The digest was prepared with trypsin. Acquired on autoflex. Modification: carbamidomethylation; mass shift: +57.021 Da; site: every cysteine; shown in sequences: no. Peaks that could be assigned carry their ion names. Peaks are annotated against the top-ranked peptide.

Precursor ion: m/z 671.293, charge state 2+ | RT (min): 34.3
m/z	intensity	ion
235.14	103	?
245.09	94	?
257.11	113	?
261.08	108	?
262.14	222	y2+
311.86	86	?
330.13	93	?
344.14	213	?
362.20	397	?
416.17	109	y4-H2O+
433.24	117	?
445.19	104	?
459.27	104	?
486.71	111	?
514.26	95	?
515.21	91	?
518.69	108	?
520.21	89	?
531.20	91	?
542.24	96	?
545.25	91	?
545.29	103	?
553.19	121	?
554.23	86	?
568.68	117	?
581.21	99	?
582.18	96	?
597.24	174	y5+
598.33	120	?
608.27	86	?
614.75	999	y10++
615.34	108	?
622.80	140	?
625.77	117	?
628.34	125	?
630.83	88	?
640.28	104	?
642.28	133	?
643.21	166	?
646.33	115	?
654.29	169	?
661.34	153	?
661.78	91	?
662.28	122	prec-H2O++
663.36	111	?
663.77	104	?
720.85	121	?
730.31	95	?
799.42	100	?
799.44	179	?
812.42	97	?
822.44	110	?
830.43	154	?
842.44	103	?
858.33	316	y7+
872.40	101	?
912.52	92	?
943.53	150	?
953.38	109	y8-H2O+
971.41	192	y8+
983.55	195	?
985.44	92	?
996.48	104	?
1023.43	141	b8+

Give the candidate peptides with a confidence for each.
LPCICTYN(+0.98)GDK
Match confidence: 85%